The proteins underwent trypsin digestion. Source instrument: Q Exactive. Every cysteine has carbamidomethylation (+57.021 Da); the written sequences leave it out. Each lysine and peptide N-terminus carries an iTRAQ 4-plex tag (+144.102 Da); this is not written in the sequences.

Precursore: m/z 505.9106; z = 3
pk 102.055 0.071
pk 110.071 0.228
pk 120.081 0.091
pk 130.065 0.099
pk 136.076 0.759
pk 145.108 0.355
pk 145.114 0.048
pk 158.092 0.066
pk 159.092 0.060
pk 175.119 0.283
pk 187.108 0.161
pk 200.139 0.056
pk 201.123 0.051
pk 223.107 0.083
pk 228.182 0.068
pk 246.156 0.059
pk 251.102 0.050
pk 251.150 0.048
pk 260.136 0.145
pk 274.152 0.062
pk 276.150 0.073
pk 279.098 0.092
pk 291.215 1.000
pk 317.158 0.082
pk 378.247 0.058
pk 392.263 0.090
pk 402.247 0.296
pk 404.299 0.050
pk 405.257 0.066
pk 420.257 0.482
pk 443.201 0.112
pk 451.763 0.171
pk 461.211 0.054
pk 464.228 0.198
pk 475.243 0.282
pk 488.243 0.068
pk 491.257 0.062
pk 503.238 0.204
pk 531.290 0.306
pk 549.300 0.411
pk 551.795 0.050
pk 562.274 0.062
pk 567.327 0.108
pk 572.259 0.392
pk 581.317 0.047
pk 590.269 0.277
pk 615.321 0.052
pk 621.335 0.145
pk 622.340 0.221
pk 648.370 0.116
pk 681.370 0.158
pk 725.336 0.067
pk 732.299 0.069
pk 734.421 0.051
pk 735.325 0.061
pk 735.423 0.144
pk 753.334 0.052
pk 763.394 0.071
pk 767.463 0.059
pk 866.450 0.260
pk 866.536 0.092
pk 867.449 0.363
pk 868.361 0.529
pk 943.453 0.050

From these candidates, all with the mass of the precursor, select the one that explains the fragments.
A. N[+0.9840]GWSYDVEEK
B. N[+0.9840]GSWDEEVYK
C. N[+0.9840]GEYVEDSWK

Option: A; peptide: N[+0.9840]GWSYDVEEK. b and y ions matched in the spectrum: 11 for A, 4 for B and 3 for C.

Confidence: very strong
Ions assigned: 291.215 = y1, 136.076 = Imm-Y, 868.361 = b6, 420.257 = y2, 549.300 = y3, 572.259 = b4-H2O, 145.108 = tag ion, 531.290 = y3-H2O, 402.247 = y2-H2O, 475.243 = a3, 590.269 = b4, 503.238 = b3, 260.136 = b1, 648.370 = y4, 279.098 = internal-YD, 223.107 = internal-SY-CO, 317.158 = b2, 102.055 = Imm-E, 763.394 = y5, 725.336 = a5, 562.274 = a4, 735.325 = b5-H2O, 159.092 = Imm-W, 753.334 = b5, 251.102 = internal-SY